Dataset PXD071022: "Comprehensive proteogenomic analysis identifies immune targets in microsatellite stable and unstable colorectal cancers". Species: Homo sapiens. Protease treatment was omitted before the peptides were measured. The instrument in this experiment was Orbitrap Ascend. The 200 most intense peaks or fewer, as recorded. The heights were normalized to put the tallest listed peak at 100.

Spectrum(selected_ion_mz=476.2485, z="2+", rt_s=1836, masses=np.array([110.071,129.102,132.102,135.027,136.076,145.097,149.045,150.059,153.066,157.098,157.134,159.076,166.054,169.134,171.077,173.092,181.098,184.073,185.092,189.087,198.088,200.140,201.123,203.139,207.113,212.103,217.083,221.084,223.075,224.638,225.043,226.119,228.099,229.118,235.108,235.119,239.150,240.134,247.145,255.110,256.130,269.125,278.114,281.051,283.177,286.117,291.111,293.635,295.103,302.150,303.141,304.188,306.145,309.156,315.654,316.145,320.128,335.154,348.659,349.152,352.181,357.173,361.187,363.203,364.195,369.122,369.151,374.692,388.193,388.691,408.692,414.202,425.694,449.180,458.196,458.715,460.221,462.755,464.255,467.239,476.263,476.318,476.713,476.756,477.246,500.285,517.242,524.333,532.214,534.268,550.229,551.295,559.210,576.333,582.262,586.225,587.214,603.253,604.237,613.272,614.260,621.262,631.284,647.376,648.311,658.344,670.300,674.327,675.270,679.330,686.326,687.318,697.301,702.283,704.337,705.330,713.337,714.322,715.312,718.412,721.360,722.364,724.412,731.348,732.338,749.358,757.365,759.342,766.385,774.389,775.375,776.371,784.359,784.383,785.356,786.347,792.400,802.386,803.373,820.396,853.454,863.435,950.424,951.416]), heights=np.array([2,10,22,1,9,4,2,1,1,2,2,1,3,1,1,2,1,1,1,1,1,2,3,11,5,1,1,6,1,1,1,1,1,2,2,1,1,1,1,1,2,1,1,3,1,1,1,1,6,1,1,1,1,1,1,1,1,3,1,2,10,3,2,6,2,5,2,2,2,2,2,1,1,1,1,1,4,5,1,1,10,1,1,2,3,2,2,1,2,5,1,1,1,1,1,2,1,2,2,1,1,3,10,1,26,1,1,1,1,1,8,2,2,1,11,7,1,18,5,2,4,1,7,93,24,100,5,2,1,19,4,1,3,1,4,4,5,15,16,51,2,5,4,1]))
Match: KAYNGNTAL
Match confidence: 0.99
Mods: none
Theoretical neutral mass: 950.4821 Da
Precursor error: +0.3 ppm
Intensity explained: 60%
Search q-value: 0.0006
Organism: Homo sapiens
Residues the ladder does not order: K1-A2, N4-G5
Explained peaks: 132.102 y1, 136.076 immonium Y, 145.097 int(TA-CO), 173.092 int(TA), 200.140 b2, 203.139 y2, 207.113 int(AY-CO), 235.108 int(AY), 278.114 int(YN), 286.117 int(NGN), 304.188 y3, 315.654 b6-H2O++, 316.145 b6-NH3++, 349.152 int(AYN), 363.203 b3, 449.180 int(YNGN), 460.221 b4-NH3, 467.239 parent-H2O++, 517.242 b5-NH3, 534.268 b5, 631.284 b6-NH3, 648.311 b6, 721.360 a7, 722.364 a7 isotope, 731.348 b7-H2O, 732.338 b7-NH3, 749.358 b7, 792.400 a8, 802.386 b8-H2O, 803.373 b8-NH3, 820.396 b8